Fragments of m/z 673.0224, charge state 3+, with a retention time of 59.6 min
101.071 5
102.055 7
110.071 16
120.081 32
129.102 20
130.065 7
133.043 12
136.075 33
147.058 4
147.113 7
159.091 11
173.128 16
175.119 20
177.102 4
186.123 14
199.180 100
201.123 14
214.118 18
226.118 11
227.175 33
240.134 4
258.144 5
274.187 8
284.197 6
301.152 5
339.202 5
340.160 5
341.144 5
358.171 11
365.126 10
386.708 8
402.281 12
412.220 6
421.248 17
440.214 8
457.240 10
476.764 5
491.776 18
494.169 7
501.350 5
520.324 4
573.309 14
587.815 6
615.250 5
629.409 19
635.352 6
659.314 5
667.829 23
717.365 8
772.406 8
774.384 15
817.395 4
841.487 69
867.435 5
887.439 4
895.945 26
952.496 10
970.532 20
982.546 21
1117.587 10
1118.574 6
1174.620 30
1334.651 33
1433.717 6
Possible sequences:
1. ILGSVNVC(cam)GFEPDQVKVR [99%]
Modifications: carbamidomethylation on C8
Theoretical neutral mass: 2016.0462 Da
Precursor mass error: -0.4 ppm
Matched intensity: 70%
Backbone bonds with an ion: 14 of 17
Source protein: Outer dense fiber protein 1 (ODF1, Q14990)
Residues: 125-142
Taxon: Homo sapiens
Observed mass: 2016.045 Da
Residues whose order the peaks leave open: S4-V5, G9-F10, P12-D13
Labelled peaks: Q immonium 101.07, E immonium 102.06, F immonium 120.08, C(cam) immonium 133.04, y1 175.12, int VN-CO 186.12, a2 199.18, int VN 214.12, b2 227.18, int LGS-H2O 240.13, int LGS 258.14, y2 274.19, b3 284.20, int SVN 301.15, int PDQ 341.14, int GSVN 358.17, int C(cam)GF 365.13, y3 402.28, y7²⁺ 421.25, int PDQV 440.21, y8-H2O²⁺ 476.76, int C(cam)GFE 494.17, y4 501.35, y10²⁺ 587.82, y5 629.41, y11-NH3²⁺ 659.31, y11²⁺ 667.83, y12²⁺ 717.37, y13²⁺ 774.38, y7 841.49, y15²⁺ 867.44, y16-NH3²⁺ 887.44, y16²⁺ 895.95, y17²⁺ 952.50, y8 970.53, y10 1174.62, y11 1334.65, y12 1433.72

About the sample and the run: Origin (species): Homo sapiens. Recorded for this sample: material: ejaculated spermatozoa. Precursor fragmentation: HCD.